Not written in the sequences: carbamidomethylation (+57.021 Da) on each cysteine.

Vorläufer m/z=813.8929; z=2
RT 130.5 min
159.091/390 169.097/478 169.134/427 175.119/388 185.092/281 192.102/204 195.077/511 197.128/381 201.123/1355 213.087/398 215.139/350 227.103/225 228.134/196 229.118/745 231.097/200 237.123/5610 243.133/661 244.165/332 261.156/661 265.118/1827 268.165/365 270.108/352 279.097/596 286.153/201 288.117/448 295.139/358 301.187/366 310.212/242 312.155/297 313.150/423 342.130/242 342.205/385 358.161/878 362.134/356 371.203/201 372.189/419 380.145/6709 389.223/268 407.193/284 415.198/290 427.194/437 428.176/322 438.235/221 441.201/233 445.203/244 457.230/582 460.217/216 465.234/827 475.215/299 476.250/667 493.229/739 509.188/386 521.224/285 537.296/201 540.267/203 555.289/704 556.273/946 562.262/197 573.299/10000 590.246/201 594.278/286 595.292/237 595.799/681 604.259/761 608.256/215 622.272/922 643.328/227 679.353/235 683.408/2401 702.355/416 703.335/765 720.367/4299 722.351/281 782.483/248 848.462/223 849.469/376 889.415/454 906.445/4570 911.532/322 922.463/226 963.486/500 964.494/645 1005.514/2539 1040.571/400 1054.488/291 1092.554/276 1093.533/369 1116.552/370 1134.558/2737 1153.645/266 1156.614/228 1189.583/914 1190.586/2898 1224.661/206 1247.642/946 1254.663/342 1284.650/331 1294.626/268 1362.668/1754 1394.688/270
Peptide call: TYDIEVWFPSQNK
Estimated confidence: 99%
Elemental formula: C76H107N17O23
Mass error: -0.8 ppm
Cleavages seen: 9 of 12
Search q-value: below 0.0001
Neutral mass: 1625.771 Da
Residues the ladder does not order: T1-Y2, S10-Q11, N12-K13
Assignments: 261.156 is y2, 476.250 is y4, 573.299 is y5, 720.367 is y6, 906.445 is y7, 1005.514 is y8, 1134.558 is y9, 1247.642 is y10, 1362.668 is y11, 265.118 is b2, 380.145 is b3, 493.229 is b4, 622.272 is b5, 1054.488 is b8, 371.203 is y3-H2O, 372.189 is y3-NH3, 555.289 is y5-H2O, 556.273 is y5-NH3, 702.355 is y6-H2O, 1116.552 is y9-H2O, 362.134 is b3-H2O, 475.215 is b4-H2O, 604.259 is b5-H2O, 703.335 is b6-H2O, 889.415 is b7-H2O, 237.123 is a2, 465.234 is a4, 594.278 is a5, 185.092 is internal PS, 201.123 is internal DI-CO, 215.139 is internal IE-CO, 229.118 is internal DI, 243.133 is internal IE, 279.097 is internal YD, 286.153 is internal VW, 295.139 is internal PSQ-H2O, 313.150 is internal PSQ, 358.161 is internal DIE, 415.198 is internal EVW, 427.194 is internal PSQN, 457.230 is internal DIEV, 460.217 is internal FPSQ, 521.224 is internal YDIE, 562.262 is internal EVWF, 159.091 is imm W
Probably mixed in: ETGFPEDAVQFIDR, charge 2, m/z 812.38; its peaks: 175.119 is y1, 231.097 is b2, 288.117 is b3, 848.462 is y7, 963.486 is y8, 1189.583 is y10

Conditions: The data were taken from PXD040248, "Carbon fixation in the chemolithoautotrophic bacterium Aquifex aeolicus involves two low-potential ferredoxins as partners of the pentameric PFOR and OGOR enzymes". The sample analysed here came from Aquifex aeolicus. Cells lysed, total soluble and membrane proteins solubilised in 5% SDS, trypsin digested on S-Trap micro columns; nano-LC C18 (EASY-spray) on Q Exactive Plus, top-10 data-dependent acquisition, Proteome Discoverer/Sequest search. The sample: strain: VF5; material: cells; medium: SME mineral medium with H2/CO2 and thiosulfate; time: late exponential phase; extract: soluble fraction. The digestion used trypsin. Peptide fragmentation: HCD.